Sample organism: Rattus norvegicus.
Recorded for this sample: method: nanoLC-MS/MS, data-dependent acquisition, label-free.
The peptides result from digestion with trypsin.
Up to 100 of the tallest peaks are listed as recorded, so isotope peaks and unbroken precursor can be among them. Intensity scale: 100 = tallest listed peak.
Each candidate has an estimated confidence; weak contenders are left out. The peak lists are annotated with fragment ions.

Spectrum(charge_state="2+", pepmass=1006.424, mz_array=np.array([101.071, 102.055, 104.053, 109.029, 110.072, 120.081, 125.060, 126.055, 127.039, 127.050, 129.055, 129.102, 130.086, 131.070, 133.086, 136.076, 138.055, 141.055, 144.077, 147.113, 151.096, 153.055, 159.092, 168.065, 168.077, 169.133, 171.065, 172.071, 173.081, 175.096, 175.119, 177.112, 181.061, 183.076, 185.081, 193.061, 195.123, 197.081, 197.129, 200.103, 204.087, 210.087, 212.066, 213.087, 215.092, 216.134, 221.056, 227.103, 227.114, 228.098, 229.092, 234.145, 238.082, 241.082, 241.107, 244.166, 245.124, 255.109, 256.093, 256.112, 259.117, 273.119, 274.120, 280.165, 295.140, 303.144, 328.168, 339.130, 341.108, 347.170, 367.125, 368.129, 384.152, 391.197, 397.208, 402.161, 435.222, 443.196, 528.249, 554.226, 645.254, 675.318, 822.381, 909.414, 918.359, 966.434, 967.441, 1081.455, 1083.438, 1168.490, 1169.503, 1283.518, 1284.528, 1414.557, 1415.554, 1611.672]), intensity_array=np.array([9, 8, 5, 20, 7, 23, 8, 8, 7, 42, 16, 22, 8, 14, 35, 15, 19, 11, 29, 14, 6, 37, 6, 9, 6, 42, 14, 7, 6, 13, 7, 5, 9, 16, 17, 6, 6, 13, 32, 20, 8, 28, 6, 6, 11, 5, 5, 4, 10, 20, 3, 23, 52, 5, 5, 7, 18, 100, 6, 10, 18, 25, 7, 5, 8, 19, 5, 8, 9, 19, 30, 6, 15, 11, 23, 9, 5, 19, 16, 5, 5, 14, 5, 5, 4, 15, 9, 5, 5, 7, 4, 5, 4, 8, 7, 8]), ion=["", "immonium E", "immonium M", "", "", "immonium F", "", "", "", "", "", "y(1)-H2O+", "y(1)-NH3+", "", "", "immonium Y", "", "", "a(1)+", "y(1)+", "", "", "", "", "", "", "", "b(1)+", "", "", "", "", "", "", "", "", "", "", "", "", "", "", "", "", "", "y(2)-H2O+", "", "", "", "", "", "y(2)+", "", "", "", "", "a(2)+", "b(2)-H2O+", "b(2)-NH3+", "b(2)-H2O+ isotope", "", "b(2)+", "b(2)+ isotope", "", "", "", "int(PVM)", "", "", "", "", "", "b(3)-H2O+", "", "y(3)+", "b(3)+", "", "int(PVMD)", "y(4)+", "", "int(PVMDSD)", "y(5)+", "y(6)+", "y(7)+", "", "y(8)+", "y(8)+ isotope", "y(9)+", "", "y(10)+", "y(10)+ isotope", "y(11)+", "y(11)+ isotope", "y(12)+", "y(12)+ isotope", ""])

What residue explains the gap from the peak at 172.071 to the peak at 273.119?
Observed difference: 101.048. Matching residue: threonine (T). Residue mass: 101.048.

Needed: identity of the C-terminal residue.
K, that is, lysine.

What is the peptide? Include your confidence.
1. [Carbamidomethyl]-NTEPVMDSDGSFFMYSK (high, 90%)

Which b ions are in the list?
b1, b2 and b3.

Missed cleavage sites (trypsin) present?
None were missed.